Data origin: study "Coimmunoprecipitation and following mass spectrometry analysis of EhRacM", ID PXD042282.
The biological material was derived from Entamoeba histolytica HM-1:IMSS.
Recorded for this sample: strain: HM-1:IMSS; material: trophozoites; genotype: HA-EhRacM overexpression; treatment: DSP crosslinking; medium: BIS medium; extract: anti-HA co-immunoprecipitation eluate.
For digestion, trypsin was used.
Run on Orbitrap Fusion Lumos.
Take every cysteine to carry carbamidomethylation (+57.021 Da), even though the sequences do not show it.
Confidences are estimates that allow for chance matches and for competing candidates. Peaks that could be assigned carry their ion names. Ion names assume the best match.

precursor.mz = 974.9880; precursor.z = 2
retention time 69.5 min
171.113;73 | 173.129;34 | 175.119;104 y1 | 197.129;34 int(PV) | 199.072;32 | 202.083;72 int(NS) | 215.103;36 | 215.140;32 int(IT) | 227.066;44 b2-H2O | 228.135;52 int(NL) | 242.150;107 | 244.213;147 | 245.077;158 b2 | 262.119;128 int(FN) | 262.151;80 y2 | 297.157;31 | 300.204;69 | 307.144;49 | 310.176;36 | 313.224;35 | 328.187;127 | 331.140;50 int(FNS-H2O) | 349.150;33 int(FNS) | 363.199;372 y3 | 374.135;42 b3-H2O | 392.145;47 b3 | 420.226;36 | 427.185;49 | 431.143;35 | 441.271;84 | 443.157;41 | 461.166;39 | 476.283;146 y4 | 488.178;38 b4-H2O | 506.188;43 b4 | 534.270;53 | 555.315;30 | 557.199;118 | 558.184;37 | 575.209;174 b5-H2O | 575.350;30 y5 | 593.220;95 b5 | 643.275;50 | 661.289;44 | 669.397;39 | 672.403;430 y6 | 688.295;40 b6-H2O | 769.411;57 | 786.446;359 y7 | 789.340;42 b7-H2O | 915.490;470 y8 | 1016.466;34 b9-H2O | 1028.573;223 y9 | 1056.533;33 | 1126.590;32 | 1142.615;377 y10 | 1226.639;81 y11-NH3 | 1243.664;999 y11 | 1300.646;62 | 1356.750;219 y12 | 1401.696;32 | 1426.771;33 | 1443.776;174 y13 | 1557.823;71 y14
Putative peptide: EDFNSITNLENPVITSR (prob. 0.99)
Modified residues: none; Elemental formula: C83H133N23O31; Calculated mass: 1947.9538 Da; Explained intensity: 76%; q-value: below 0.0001; Source protein: HEAT repeat domain containing protein (EHI_078260, C4M541); Protein positions: 1295-1311; Precursor neutral mass: 1947.961 Da; Stretches of unproven order: E1-D2